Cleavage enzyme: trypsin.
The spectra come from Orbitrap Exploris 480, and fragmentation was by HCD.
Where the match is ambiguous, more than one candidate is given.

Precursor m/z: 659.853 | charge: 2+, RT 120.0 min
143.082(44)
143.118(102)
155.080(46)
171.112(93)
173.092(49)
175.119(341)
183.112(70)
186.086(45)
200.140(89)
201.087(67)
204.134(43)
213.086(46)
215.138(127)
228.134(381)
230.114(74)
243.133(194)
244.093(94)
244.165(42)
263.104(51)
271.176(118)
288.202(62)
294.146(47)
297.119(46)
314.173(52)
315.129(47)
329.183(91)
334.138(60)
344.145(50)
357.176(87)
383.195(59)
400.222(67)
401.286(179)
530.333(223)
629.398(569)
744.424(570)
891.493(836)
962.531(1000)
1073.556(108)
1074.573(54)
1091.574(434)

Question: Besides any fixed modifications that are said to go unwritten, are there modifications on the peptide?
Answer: No, nothing to report.

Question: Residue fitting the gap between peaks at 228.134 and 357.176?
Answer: Observed 129.042, residue mass 129.043, matched to glutamate (E).

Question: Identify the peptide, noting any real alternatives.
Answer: GGLEAFDVELLR
Certainty: very strong

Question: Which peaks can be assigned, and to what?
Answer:
143.118 internal GL-CO
171.112 internal GL
173.092 internal EA-CO
175.119 y1+
200.140 a3+
201.087 internal EA
215.138 internal LE-CO
228.134 b3+
243.133 internal LE
263.104 internal FD
271.176 y2-NH3+
288.202 y2+
314.173 internal LEA
329.183 a4+
334.138 internal AFD
344.145 internal DVE
357.176 b4+
401.286 y3+
530.333 y4+
629.398 y5+
744.424 y6+
891.493 y7+
962.531 y8+
1073.556 y9-H2O+
1091.574 y9+